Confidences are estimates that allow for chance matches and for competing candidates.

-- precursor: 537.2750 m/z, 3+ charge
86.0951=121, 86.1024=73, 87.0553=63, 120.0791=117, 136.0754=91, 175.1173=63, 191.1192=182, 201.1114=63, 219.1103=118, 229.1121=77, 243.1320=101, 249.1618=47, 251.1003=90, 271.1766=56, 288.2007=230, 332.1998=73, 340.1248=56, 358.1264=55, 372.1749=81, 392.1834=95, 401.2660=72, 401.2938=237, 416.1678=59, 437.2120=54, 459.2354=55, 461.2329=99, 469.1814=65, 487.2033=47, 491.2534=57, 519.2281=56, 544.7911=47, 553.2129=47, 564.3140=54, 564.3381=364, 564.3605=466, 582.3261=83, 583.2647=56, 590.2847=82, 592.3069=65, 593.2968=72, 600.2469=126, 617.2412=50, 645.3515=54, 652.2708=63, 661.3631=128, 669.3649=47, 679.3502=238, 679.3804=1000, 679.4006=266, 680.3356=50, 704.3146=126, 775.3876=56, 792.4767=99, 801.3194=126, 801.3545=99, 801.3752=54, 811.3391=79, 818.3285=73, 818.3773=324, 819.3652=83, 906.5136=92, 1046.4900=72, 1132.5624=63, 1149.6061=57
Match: AFLEENNLDYIIR
Confidence in the match: very high, 99%
Modifications: none
Formula: C73H112N18O23
Precursor mass error: -7.2 ppm
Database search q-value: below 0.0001
Source protein: Serine/threonine-protein phosphatase 5 (PPP5C, P53041)
Organism: Homo sapiens
Order taken from the database: A1-F2
Assignments: {"L/I immonium": 86.0951, "N immonium": 87.0553, "F immonium": 120.0791, "Y immonium": 136.0754, "y1": 175.1173, "a2": 191.1192, "b2": 219.1103, "y2-NH3": 271.1766, "y2": 288.2007, "b3": 332.1998, "internal-LDY": 392.1834, "y3": 401.2938, "b4": 461.2329, "y4": 564.3605, "b5": 590.2847, "y5-H2O": 661.3631, "y5": 679.3804, "b6": 704.3146, "y6": 792.4767, "b7-NH3": 801.3545, "b7": 818.3773, "y7": 906.5136, "b9": 1046.4900, "y9-NH3": 1132.5624, "y9": 1149.6061}

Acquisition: Organism: Homo sapiens. Deep one-shot shotgun proteome profiling of an adult human dermal fibroblast cell line using a two-meter monolithic silica C18 capillary column without prefractionation. Triplicate measurements were merged to build a customised protein database for a project on iPS cells. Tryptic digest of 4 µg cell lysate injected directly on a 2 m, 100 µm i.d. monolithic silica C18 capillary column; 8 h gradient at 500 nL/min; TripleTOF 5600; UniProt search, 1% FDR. Enzymatic digestion was performed using trypsin. Analysis was carried out on TripleTOF 5600.